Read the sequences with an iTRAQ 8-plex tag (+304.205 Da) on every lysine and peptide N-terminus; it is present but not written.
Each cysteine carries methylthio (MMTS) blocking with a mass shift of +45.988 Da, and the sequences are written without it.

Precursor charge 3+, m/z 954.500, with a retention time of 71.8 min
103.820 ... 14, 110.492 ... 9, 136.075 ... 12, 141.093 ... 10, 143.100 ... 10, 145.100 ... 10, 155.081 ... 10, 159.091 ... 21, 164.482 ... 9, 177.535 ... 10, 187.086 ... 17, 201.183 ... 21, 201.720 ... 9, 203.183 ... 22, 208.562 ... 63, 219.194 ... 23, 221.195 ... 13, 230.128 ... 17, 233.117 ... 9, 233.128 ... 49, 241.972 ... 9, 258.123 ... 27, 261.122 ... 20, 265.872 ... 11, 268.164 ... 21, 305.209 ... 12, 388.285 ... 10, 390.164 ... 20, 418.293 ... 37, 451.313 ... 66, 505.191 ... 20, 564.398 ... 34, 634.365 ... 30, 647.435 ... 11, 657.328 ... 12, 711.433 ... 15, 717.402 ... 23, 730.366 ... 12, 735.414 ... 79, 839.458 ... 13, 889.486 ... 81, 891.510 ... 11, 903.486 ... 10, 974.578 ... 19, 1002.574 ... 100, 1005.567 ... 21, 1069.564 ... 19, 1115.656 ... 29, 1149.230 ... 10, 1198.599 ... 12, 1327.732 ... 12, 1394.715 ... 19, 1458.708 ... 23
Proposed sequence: LSETPGLINSSPYEDGWM[Oxidation]IK, near certain, 99%
Modifications: oxidation on M18
Bonds covered: 12 of 19
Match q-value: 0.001
Stretches of unproven order: S2-E3, P5-G6, N9-S11, P12-Y13, D15-W17
Fragment ions:
103.820 ... 14 <unknown>, 110.492 ... 9 <unknown>, 136.075 ... 12 <immonium Y>, 141.093 ... 10 <unknown>, 143.100 ... 10 <unknown>, 145.100 ... 10 <unknown>, 155.081 ... 10 <PG internal>, 159.091 ... 21 <immonium W>, 164.482 ... 9 <unknown>, 177.535 ... 10 <unknown>, 187.086 ... 17 <unknown>, 201.183 ... 21 <unknown>, 201.720 ... 9 <unknown>, 203.183 ... 22 <unknown>, 208.562 ... 63 <unknown>, 219.194 ... 23 <unknown>, 221.195 ... 13 <unknown>, 230.128 ... 17 <unknown>, 233.117 ... 9 <unknown>, 233.128 ... 49 <PY-CO internal>, 241.972 ... 9 <unknown>, 258.123 ... 27 <unknown>, 261.122 ... 20 <PY internal>, 265.872 ... 11 <unknown>, 268.164 ... 21 <PGL internal>, 305.209 ... 12 <whole tag>, 388.285 ... 10 <unknown>, 390.164 ... 20 <PYE internal>, 418.293 ... 37 <b1>, 451.313 ... 66 <y1>, 505.191 ... 20 <PYED internal>, 564.398 ... 34 <y2>, 634.365 ... 30 <b3>, 647.435 ... 11 <y3-CH4SO>, 657.328 ... 12 <unknown>, 711.433 ... 15 <y3>, 717.402 ... 23 <b4-H2O>, 730.366 ... 12 <unknown>, 735.414 ... 79 <b4>, 839.458 ... 13 <unknown>, 889.486 ... 81 <b6>, 891.510 ... 11 <unknown>, 903.486 ... 10 <unknown>, 974.578 ... 19 <a7>, 1002.574 ... 100 <b7>, 1005.567 ... 21 <unknown>, 1069.564 ... 19 <y6>, 1115.656 ... 29 <b8>, 1149.230 ... 10 <unknown>, 1198.599 ... 12 <y7>, 1327.732 ... 12 <unknown>, 1394.715 ... 19 <y9-CH4SO>, 1458.708 ... 23 <y9>

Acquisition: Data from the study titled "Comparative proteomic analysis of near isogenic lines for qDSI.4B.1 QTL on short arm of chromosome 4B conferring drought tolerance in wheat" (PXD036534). The material is from Triticum aestivum. Flag leaf protein extracted in SDS buffer, chloroform/methanol precipitated, trypsin digested, reduced/alkylated (TCEP/MMTS), iTRAQ 8-plex labelled and pooled; high-pH C18 fractionation into 12 fractions; nanoLC C18 on Q Exactive HF, data-dependent MS/MS. The enzyme used for digestion was trypsin. Instrument of acquisition: Q Exactive HF.